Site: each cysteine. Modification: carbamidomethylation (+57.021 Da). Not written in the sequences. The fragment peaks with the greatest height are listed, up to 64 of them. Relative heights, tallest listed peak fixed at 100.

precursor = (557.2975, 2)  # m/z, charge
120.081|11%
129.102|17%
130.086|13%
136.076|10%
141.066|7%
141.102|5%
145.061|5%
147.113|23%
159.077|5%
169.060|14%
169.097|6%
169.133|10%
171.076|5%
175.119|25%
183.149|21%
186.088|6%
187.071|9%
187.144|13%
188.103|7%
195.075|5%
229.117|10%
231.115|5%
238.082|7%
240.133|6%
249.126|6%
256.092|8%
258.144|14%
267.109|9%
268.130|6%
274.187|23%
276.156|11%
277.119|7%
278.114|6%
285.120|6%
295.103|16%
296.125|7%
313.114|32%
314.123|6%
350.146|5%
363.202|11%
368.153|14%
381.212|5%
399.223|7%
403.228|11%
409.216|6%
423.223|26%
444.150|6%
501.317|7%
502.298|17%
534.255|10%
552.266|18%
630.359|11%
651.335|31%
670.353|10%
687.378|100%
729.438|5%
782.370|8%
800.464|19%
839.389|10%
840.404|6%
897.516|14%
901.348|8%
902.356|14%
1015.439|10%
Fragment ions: 175.12 y1; 195.08 b2-H2O; 274.19 y2; 296.13 b3-H2O; 403.23 y3; 502.30 y4; 630.36 y5; 670.35 y6-NH3; 687.38 y6; 800.46 y7; 840.40 b8
Hits: {"(-18.01)-ETTIGQVEVR": "medium, 70%"}

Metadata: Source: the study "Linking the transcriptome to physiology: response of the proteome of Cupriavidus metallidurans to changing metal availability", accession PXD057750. Biological source: Cupriavidus metallidurans CH34. Conditions of this sample: medium: Tris-buffered mineral salt medium with sodium gluconate. Protein cleavage by trypsin. Spectra were acquired by HCD fragmentation; the instrument was Orbitrap Exploris 480.